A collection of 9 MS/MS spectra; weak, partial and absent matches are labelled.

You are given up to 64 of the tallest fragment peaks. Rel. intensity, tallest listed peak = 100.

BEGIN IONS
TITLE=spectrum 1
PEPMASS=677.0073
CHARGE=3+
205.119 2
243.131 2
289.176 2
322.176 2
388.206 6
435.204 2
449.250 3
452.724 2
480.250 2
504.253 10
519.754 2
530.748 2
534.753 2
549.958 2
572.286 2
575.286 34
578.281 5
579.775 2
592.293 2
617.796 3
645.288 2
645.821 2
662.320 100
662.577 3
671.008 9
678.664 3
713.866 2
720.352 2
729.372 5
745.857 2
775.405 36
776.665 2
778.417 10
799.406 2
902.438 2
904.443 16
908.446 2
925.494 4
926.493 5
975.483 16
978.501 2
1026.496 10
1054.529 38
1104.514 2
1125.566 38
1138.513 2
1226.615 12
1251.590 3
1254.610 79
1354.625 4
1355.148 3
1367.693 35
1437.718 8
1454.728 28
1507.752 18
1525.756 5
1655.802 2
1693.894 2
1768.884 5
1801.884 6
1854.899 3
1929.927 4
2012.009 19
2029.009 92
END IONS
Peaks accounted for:
243.13,EL internal
388.21,y7++
452.72,y8++
504.25,y4+
575.29,y5+
617.80,y11-NH3++
645.29,y6-NH3+
662.32,y6+
671.01,prec-H2O+++
775.41,y7+
778.42,b6+
904.44,y8+
908.45,b7-NH3+
925.49,b7+
975.48,y9+
1054.53,b8+
1104.51,y10+
1125.57,b9+
1226.62,a10+
1251.59,y11+
1254.61,b10+
1367.69,b11+
1437.72,b12-NH3+
1454.73,b12+
1507.75,b13-H2O+
1525.76,b13+
1801.88,y15+
1854.90,b16+
1929.93,y16+
2029.01,prec+
Putative IDs:
1) VQK(+86.04)HQAFEAELSANQSR: probable, 90%
Error: -1.2 ppm | Share of listed intensity explained: 85%

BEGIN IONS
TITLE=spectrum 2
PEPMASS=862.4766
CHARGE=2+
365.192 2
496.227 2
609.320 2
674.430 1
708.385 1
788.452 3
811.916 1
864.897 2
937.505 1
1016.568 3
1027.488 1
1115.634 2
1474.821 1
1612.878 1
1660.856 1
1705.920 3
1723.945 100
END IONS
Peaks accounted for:
365.19,b3+
496.23,b4+
609.32,b5+
708.39,b6+
788.45,y6+
1016.57,y8+
1115.63,y9+
1723.95,prec+
Putative IDs:
1) LHNMIVDLDNVVK(+86.04)K: unlikely, 35%

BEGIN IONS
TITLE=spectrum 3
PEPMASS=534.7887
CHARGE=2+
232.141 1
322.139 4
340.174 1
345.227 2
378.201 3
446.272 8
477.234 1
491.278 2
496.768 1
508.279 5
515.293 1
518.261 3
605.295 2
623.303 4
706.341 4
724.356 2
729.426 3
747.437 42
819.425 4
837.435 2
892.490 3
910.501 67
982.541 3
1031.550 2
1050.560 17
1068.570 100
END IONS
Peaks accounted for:
232.14,y2+
322.14,b3+
345.23,y3+
378.20,YK(+86.04) internal
446.27,y4+
491.28,y8++
515.29,y5-H2O+
518.26,b4-H2O+
605.30,b5-H2O+
623.30,b5+
706.34,b6-H2O+
724.36,b6+
729.43,y6-H2O+
747.44,y6+
819.43,b7-H2O+
837.44,b7+
892.49,y7-H2O+
910.50,y7+
1068.57,prec+
Putative IDs:
1) SAYK(+86.04)STIGR: probable, 90%
Error: +1.6 ppm | Share of listed intensity explained: 89%

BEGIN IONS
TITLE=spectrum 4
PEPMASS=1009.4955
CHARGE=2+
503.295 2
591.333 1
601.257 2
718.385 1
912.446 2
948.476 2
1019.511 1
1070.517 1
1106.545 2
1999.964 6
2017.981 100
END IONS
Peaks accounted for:
503.30,y5+
601.26,b6+
718.39,y7+
912.45,b8+
948.48,y9+
1019.51,y10+
1070.52,b10+
1106.55,y11+
2017.98,prec+
Putative IDs:
1) ATAQDNPK(+86.04)SATEQSGTGIR: possible, 40%

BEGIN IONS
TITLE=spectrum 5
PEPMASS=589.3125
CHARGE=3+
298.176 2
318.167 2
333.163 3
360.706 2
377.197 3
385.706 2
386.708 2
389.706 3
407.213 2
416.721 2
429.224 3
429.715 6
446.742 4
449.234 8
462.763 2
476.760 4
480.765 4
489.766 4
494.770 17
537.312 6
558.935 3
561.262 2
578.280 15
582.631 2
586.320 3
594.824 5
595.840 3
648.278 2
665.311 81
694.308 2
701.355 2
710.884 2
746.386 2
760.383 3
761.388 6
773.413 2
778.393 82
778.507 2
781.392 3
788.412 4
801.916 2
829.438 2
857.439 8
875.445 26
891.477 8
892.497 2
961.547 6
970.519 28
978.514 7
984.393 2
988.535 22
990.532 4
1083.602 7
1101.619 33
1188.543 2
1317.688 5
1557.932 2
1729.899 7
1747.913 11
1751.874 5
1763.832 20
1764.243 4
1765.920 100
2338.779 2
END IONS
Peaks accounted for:
333.16,y6++
385.71,b6-H2O++
389.71,y7++
429.22,b7-H2O++
429.72,b7-NH3++
449.23,y4+
489.77,y9++
494.77,b8++
561.26,y5-NH3+
578.28,y5+
586.32,b10-NH3++
594.82,b10++
648.28,y6-NH3+
665.31,y6+
701.36,b12-NH3++
760.38,y7-H2O+
778.39,y7+
788.41,b6+
857.44,b7-H2O+
875.45,b7+
891.48,y8+
970.52,b8-H2O+
978.51,y9+
988.54,b8+
1083.60,b9-H2O+
1101.62,b9+
1317.69,b11+
1765.92,prec+
Putative IDs:
1) KDTQTK(+86.04)SIISETSNK: possible, 40%

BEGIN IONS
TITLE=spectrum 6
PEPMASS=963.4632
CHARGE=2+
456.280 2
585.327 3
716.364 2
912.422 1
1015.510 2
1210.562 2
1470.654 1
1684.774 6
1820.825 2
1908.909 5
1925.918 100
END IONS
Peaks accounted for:
456.28,b3+
585.33,b4+
716.36,b5+
1015.51,b8+
1210.56,y10+
1470.65,y12+
1684.77,y13+
1925.92,prec+
Putative IDs:
1) LQK(+86.04)EMEGLSQQYEEK: possible, 40%

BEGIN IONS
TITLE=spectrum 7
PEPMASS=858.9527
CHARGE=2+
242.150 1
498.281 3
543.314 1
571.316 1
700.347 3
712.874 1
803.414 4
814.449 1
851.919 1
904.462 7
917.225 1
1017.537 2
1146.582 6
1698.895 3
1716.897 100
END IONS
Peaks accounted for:
242.15,b2+
498.28,y3+
543.31,a5+
571.32,b5+
700.35,b6+
803.41,y6+
904.46,y7+
1017.54,y8+
1146.58,y9+
1716.90,prec+
Putative IDs:
1) IQDTIEITGTFK(+58.01)HR: possible, 40%

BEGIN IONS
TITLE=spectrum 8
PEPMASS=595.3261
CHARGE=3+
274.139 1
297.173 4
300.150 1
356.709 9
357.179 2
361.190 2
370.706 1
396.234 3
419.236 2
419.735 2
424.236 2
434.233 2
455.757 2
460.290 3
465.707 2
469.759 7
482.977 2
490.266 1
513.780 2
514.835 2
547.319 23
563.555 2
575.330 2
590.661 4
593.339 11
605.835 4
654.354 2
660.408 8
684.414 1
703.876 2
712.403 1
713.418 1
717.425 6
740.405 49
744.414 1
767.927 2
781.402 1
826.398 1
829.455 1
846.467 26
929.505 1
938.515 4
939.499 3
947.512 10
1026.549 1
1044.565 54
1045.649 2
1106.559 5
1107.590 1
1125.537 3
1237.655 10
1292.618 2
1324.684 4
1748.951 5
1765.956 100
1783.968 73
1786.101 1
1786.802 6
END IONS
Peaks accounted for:
274.14,SSV internal
297.17,b4++
370.71,b5++
419.24,b6++
419.74,b6++ iso1
460.29,y4+
469.76,b7++
490.27,QK(+86.04)F internal
513.78,y10-H2O++
547.32,y5+
575.33,b4-H2O+
593.34,b4+
660.41,y6+
717.43,y7+
740.41,b5+
846.47,y8+
929.51,y9-H2O+
938.52,b7+
947.51,y9+
1026.55,y10-H2O+
1044.57,y10+
1106.56,b9-H2O+
1237.66,b10+
1324.68,b11+
1783.97,prec+
Putative IDs:
1) HLQK(+86.04)FPTEGLSSVVR: probable, 90%
Error: -3.6 ppm | Share of listed intensity explained: 64%

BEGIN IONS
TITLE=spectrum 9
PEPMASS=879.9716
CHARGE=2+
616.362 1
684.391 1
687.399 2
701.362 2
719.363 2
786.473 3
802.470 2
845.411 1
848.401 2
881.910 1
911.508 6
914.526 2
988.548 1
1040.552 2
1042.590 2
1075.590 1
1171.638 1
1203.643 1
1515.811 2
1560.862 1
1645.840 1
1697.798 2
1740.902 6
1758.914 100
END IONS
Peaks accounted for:
616.36,y5+
684.39,y11-H2O++
687.40,y6+
786.47,y7+
845.41,b6+
914.53,y8+
1042.59,y9+
1171.64,y10+
1645.84,y13+
Putative IDs:
1) LMEK(+86.04)EQQVADLQLK: possible, 40%

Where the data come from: Organism(s): Mus musculus. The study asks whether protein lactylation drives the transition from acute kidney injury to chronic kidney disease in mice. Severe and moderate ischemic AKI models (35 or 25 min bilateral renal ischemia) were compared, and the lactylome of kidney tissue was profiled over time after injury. Proteolysis: trypsin. The peptides were measured on timsTOF Pro. These are deconvoluted peaks, so an ion of higher charge, the precursor included, can appear at its 1+ m/z.